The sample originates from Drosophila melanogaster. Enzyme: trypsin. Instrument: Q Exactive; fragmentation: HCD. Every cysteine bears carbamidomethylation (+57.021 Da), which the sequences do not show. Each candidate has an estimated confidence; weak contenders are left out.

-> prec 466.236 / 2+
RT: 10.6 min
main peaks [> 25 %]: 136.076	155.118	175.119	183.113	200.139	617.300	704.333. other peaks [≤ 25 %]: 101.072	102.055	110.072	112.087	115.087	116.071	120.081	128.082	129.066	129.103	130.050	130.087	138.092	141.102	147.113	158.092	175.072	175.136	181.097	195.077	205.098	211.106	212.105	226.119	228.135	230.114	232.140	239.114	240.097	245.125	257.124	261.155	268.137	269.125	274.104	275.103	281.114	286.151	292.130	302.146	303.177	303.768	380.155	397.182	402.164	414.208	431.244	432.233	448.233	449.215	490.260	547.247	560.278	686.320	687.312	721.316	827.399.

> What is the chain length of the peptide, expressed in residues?
It has 8 residues.

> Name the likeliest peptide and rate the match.
NLSGEQQR
Reliability: 0.90

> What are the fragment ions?
101.072 imm(Q)
102.055 imm(E)
112.087 imm(R-NH3)
158.092 y1-NH3
175.119 y1
200.139 a2
211.106 b2-NH3
228.135 b2
257.124 int(QQ)
274.104 int(SGE)
286.151 y2-NH3
303.177 y2
402.164 int(SGEQ)
414.208 y3-NH3
560.278 y4
617.300 y5
686.320 y6-H2O
687.312 y6-NH3
704.333 y6